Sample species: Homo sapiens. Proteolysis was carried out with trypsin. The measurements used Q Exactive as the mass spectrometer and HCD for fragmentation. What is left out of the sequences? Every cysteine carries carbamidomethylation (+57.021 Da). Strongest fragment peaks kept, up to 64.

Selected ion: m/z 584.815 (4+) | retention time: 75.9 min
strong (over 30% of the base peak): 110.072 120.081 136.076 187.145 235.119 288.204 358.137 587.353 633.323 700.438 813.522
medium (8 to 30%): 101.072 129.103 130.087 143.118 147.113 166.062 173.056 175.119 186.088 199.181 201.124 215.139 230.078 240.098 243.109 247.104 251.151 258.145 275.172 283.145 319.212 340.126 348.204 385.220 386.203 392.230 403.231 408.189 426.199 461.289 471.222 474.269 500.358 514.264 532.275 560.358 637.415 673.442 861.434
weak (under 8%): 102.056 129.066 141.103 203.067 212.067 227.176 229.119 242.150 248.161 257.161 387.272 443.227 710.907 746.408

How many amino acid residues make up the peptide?
Length: 19 residues.

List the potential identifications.
  PHLLVLNK(+114.04)M(+15.99)DLADLTEQQK 99%

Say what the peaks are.
y_1 at 147.113, y_2 at 275.172, y_3 at 403.231, y_4 at 532.275, y_5 at 633.323, y_6 at 746.408, y_7 at 861.434, b_2 at 235.119, b_3 at 348.204, b_4 at 461.289, b_5 at 560.358, b_6 at 673.442, y_1-H2O at 129.103, y_1-NH3 at 130.087, y_2-H2O at 257.161, y_2-NH3 at 258.145, y_3-H2O at 385.220, y_3-NH3 at 386.203, y_4-H2O at 514.264, imm(Q) at 101.072, imm(E) at 102.056, imm(H) at 110.072